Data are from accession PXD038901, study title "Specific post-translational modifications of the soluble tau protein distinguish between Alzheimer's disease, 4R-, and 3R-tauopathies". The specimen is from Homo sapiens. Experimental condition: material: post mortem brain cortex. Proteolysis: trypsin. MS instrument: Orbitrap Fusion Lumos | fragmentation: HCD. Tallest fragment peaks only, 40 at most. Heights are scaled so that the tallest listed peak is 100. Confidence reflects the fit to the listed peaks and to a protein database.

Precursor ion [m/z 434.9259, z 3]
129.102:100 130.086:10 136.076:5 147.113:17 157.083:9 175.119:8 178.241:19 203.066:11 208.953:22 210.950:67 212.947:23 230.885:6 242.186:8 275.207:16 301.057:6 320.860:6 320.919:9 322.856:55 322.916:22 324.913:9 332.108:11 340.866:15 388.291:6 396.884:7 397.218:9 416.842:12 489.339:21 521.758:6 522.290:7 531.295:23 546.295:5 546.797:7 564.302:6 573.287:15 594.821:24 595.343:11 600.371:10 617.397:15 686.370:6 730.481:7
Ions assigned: 129.102 is y1-H2O, 130.086 is y1-NH3, 147.113 is y1, 242.186 is b2, 275.207 is y2, 332.108 is SDE internal, 388.291 is y3, 489.339 is y4, 522.290 is y9-H2O^2, 531.295 is y9^2, 573.287 is b5, 595.343 is y10^2, 600.371 is y5-NH3, 617.397 is y5, 686.370 is b6, 730.481 is y6
Possible identities:
1. LKSDELQTIKK (almost certain, 99%)
Mods: none
Chemical formula: C57H103N15O19
Theoretical neutral mass: 1301.7555 Da
Error: +0.3 ppm
Matched intensity: 43%
Bonds covered: 8 of 10
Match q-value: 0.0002
From protein: RNA-binding Raly-like protein (RALYL, Q86SE5)
Observed mass: 1301.756 Da